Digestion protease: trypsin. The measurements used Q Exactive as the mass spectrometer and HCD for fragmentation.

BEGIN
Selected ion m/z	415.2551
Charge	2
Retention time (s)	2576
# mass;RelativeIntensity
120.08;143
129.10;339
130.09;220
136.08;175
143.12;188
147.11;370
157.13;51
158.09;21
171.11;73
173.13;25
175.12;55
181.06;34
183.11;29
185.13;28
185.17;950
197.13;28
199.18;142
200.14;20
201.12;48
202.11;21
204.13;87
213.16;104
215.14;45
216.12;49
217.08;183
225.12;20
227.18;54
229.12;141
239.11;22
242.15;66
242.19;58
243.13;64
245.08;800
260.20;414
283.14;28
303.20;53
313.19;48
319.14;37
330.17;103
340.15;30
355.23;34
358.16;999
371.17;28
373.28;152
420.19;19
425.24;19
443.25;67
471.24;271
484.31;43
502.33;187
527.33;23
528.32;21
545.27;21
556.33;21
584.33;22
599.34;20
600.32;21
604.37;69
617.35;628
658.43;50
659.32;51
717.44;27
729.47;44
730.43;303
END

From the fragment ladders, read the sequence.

Charge 2+ and m/z 415.2551 put the neutral mass of the precursor at 828.496 Da.

Take water plus a proton (19.018) as the start and read the y series from the C-terminus:
y1 147.11: +128.09 = K
y2 260.20: +113.09 = L/I
y3 373.28: +113.08 = L/I
y4 502.33: +129.05 = E
y5 617.35: +115.02 = D
y6 730.43: +113.08 = L/I
Whole peptide (MH+) minus the last y ion: 99.07 = V

The spectrum is assigned to VIDELIK, calculated mass 828.496 Da. The steps do not tell L from I, so the letters chosen there are not shown by the ladders.

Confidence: 99%
Interpreted peaks:
- 129.10: y1-H2O
- 130.09: y1-NH3
- 147.11: y1
- 185.17: a2
- 199.18: internal LI-CO
- 201.12: internal ID-CO
- 213.16: b2
- 215.14: internal EL-CO
- 217.08: internal DE-CO
- 225.12: internal EL-H2O
- 227.18: internal LI
- 229.12: internal ID
- 242.19: y2-H2O
- 243.13: internal EL
- 245.08: internal DE
- 260.20: y2
- 340.15: internal IDE-H2O
- 358.16: internal IDE
- 373.28: y3
- 471.24: internal IDEL
- 484.31: y4-H2O
- 502.33: y4
- 599.34: y5-H2O
- 600.32: y5-NH3
- 617.35: y5
- 730.43: y6